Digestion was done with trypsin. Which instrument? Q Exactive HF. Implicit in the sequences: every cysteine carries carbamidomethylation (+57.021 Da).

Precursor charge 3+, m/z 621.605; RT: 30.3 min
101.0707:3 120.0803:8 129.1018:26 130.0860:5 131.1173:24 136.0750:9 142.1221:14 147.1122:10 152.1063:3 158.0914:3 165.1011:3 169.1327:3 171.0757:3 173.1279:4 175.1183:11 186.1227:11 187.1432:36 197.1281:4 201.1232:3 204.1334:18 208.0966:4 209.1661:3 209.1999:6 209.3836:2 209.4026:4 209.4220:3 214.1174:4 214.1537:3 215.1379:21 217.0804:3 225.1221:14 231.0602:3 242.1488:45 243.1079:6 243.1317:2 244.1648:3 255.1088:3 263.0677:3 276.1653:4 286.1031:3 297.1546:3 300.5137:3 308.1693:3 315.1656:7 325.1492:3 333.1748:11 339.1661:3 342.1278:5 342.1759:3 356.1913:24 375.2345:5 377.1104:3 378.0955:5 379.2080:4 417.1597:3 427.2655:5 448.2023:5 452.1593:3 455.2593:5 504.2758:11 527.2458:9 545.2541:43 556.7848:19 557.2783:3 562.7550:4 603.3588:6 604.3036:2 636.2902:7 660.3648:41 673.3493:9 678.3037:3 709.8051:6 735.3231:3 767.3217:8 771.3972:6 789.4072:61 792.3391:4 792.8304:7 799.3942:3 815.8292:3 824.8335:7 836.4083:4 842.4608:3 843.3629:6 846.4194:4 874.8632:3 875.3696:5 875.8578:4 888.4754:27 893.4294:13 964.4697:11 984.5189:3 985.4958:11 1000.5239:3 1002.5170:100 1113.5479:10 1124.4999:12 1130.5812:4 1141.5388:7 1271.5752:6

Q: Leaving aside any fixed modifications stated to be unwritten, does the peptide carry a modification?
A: Yes, the peptide bears deamidation on N4 and oxidation on M5.

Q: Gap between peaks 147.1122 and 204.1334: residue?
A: The peaks are 57.0212 apart, matching glycine (G) with residue mass 57.0215.

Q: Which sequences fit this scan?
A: ITDN(+0.98)M(+15.99)FCAGYKPDEGK
Estimated confidence: near certain, 99%

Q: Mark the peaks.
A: y1 = 147.1122, y2 = 204.1334, y3 = 333.1748, y4 = 448.2023, y5 = 545.2541, y6 = 673.3493, y7 = 836.4083, y8 = 893.4294, y9 = 964.4697, y10 = 1124.4999, y10^2+ = 562.7550, y11 = 1271.5752, y11^2+ = 636.2902, y12^2+ = 709.8051, y13^2+ = 767.3217, y14^2+ = 824.8335, b2 = 215.1379, y1-18 = 129.1018, y1-17 = 130.0860, y2-18 = 186.1227, y3-18 = 315.1656, y5-18 = 527.2458, y13-64^2+ = 735.3231, y14-64^2+ = 792.8304, y14-18^2+ = 815.8292, b2-18 = 197.1281, a2 = 187.1432, internal-PDE = 342.1278, internal-DN(+0.98)M(+15.99) = 378.0955, internal-CAGY = 452.1593, Imm-F = 120.0803, Imm-Y = 136.0750

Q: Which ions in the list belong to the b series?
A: b2.